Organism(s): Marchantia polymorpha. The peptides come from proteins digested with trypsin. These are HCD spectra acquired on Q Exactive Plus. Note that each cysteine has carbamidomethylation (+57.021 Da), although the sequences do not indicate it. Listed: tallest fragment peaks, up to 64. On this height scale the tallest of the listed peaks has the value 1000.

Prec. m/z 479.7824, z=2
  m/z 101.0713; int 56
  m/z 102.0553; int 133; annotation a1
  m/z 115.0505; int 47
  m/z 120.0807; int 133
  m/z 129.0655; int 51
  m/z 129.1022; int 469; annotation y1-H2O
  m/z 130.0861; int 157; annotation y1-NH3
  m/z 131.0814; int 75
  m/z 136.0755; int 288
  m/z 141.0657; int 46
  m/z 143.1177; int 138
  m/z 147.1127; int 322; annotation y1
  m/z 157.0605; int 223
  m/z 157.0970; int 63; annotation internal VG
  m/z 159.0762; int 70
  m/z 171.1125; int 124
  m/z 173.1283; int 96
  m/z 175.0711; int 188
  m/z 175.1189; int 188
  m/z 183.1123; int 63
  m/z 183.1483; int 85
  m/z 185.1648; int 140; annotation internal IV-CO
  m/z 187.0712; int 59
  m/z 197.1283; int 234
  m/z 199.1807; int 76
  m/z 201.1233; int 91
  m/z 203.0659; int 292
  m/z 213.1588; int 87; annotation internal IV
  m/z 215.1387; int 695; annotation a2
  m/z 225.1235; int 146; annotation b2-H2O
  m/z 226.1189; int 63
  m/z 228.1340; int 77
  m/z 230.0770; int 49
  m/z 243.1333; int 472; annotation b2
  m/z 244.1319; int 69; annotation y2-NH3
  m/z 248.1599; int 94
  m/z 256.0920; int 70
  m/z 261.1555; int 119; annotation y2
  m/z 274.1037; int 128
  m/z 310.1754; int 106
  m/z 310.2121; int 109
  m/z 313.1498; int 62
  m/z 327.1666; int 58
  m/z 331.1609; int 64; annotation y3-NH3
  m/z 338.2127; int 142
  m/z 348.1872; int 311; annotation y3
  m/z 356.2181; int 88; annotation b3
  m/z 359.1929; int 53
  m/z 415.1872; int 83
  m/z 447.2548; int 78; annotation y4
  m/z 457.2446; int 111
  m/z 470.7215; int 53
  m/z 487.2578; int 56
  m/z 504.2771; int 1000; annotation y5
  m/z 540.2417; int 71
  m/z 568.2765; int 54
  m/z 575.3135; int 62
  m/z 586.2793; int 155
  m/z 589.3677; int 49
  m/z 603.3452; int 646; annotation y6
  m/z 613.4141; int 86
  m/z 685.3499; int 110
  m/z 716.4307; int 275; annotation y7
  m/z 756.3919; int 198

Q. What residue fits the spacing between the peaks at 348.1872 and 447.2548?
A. Subtraction gives 99.0676, which matches the residue mass of valine (V) (99.0684).

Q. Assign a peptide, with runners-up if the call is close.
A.
1. ELIVGVSNK (very high)
Probably mixed in: SDAVEFYK, 2+, precursor 479.73. Ions: 203.0659 b2 | 274.1037 b3 | 310.1754 y2 | 457.2446 y3 | 685.3499 y5 | 756.3919 y6